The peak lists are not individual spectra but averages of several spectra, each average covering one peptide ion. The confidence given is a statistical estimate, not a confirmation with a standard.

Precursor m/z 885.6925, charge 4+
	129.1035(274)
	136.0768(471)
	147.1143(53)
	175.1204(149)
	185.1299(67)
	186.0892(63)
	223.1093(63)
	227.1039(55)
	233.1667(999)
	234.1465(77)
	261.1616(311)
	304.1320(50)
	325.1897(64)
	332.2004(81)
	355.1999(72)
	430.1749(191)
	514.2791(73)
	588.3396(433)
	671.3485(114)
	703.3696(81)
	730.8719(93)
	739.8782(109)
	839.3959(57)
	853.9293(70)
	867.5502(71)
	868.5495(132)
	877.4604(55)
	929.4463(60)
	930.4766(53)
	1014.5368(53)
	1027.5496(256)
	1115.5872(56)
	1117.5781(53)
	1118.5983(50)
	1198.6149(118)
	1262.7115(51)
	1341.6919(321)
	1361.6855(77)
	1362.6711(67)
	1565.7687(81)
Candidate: FIASYGTSYKAPNLGQLYGFYGNPNLDPEKSK
Estimated confidence: 0.90
Alternative assignments: none
Intensity explained: 67% | Protein match: Vitamin B12 transporter BtuB (btuB, P06129) | Position in protein: 405-436 | Organism: Escherichia coli | Residues whose order the peaks leave open: F1-I2, S4-Y18, G19-F20, G22-N23, P24-N25, P28-K30
Fragment annotation:
	129.1035(274) y1-H2O
	136.0768(471) Y immonium
	147.1143(53) y1
	175.1204(149) none
	185.1299(67) internal-IA
	186.0892(63) internal-GQ
	223.1093(63) none
	227.1039(55) internal-PE
	233.1667(999) a2
	234.1465(77) y2
	261.1616(311) b2
	304.1320(50) none
	325.1897(64) internal-PNL
	332.2004(81) b3
	355.1999(72) internal-PEK
	430.1749(191) none
	514.2791(73) y9++
	588.3396(433) y5
	671.3485(114) none
	703.3696(81) y6
	730.8719(93) none
	739.8782(109) none
	839.3959(57) none
	853.9293(70) none
	867.5502(71) none
	868.5495(132) none
	877.4604(55) none
	929.4463(60) none
	930.4766(53) none
	1014.5368(53) none
	1027.5496(256) y9
	1115.5872(56) none
	1117.5781(53) none
	1118.5983(50) none
	1198.6149(118) y11
	1262.7115(51) none
	1341.6919(321) none
	1361.6855(77) y12
	1362.6711(67) b25++
	1565.7687(81) y14

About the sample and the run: Sampled organism(s): Escherichia coli. The peptide ions were fragmented by HCD.